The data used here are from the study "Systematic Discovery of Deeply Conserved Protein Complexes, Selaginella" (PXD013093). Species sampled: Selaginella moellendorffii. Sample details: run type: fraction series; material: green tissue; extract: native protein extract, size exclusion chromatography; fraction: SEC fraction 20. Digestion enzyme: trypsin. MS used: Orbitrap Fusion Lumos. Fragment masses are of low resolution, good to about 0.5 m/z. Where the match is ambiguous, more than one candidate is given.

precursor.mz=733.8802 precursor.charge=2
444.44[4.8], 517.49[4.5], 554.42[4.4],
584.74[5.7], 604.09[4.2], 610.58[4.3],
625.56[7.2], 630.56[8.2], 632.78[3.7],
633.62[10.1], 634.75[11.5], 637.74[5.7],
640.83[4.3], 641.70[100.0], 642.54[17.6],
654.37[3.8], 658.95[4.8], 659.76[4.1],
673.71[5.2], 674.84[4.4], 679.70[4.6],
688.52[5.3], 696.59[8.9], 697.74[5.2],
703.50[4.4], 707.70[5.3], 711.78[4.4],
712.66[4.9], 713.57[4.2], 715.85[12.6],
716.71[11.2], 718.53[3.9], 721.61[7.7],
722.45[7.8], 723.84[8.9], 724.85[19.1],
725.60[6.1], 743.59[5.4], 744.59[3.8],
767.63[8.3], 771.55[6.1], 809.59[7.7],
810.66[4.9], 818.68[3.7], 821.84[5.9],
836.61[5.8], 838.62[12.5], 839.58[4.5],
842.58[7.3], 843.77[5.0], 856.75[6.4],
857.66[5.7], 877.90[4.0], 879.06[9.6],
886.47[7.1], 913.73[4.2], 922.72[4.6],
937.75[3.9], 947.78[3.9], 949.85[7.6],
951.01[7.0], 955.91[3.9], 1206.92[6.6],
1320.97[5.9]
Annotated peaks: precursor-H2O 2+ 724.85 | y8 838.62 | y6 696.59 | y7 767.63 | b9 842.58 | y5 625.56 | b8 771.55 | b13 1320.97 | a8 743.59 | y6 M+1 697.74 | b9 M+1 843.77 | y8 M+1 839.58 | y4 554.42 | b10 913.73 | y9 937.75
ID: VTAEEVAAAAM[Oxidation]FLK
Estimated confidence: confident
Alternative assignments: none close
Elemental formula: C65H107N15O21S
Theoretical neutral mass: 1465.7487 Da
Precursor error: -1.9 ppm
Matched intensity: 21%
Measured neutral mass: 1465.746 Da